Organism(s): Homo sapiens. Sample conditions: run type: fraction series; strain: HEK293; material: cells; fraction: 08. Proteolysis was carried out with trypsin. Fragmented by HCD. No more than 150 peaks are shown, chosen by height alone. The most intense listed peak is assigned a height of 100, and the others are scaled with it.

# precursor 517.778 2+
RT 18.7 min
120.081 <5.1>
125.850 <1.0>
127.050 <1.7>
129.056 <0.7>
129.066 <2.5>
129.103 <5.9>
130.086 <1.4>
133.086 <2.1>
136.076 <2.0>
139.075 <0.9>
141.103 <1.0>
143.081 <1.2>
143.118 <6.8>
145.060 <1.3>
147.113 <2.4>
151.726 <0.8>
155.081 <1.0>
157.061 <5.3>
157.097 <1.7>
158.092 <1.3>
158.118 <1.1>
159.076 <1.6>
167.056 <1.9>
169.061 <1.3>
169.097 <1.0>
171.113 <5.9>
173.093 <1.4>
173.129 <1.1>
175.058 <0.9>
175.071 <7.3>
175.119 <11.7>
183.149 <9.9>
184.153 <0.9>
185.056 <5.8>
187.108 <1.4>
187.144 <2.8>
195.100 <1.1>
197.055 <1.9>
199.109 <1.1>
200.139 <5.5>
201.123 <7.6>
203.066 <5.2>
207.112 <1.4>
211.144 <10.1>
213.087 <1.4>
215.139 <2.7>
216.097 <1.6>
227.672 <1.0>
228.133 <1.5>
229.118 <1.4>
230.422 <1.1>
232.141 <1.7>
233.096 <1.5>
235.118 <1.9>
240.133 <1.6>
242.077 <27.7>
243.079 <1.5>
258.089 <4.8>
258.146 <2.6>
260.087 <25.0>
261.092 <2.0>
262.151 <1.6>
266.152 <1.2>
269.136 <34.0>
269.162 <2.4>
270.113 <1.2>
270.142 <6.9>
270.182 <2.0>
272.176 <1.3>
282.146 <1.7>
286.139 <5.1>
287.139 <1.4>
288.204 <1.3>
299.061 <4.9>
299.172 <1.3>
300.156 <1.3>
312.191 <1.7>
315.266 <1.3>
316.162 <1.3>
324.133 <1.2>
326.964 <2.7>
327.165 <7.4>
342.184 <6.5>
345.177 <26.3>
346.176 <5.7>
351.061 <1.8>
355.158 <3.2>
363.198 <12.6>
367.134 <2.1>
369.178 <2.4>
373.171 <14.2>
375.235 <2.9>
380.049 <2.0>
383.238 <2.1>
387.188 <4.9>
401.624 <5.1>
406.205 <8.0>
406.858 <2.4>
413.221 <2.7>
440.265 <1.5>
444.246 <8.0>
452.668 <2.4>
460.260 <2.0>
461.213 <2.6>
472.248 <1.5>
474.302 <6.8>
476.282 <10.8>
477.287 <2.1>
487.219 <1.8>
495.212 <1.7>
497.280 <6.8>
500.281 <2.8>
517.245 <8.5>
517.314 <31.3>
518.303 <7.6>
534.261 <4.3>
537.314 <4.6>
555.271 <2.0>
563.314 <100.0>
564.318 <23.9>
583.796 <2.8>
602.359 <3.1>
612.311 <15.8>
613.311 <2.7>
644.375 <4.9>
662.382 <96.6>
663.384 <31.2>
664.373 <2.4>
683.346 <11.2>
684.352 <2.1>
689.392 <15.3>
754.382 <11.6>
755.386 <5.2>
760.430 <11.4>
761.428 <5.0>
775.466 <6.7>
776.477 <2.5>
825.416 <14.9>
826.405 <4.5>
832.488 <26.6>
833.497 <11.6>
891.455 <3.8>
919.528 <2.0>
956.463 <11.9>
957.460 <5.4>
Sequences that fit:
#1 N[+0.9840]SGLVSITSR, probability 0.99
Modified residues: deamidation on N1
Chemical formula: C42H75N13O17
Calculated mass: 1033.5404 Da
Matched intensity: 53%
From protein: Nuclear pore complex protein Nup133 (NUP133, Q8WUM0)
Residues: 467-476
Species: Homo sapiens
Neutral mass: 1033.541 Da
Peak identities:
ion	m/z
internal-SG-H2O	127.050
internal-GL-CO	143.118
internal-SG	145.060
y1-NH3+	158.092
internal-VS-H2O	169.097
internal-GL	171.113
internal-SI-CO	173.129
a2+	175.071
y1+	175.119
b2-H2O+	185.056
internal-VS	187.108
internal-IT-CO	187.144
internal-SI	201.123
b2+	203.066
internal-IT	215.139
internal-SGL-H2O	240.133
b3-H2O+	242.077
b3-H2O+ M+1	243.079
internal-SGL	258.146
b3+	260.087
b3+ M+1	261.092
y2+	262.151
internal-GLV	270.182
a4+	345.177
y3-NH3+	346.176
b4-H2O+	355.158
y3+	363.198
b4+	373.171
y9++	460.260
y4+	476.282
y4+ M+1	477.287
y5+	563.314
y5+ M+1	564.318
y6-H2O+	644.375
y6+	662.382
y6+ M+1	663.384
y7+	775.466
y8+	832.488
y8+ M+1	833.497
y9+	919.528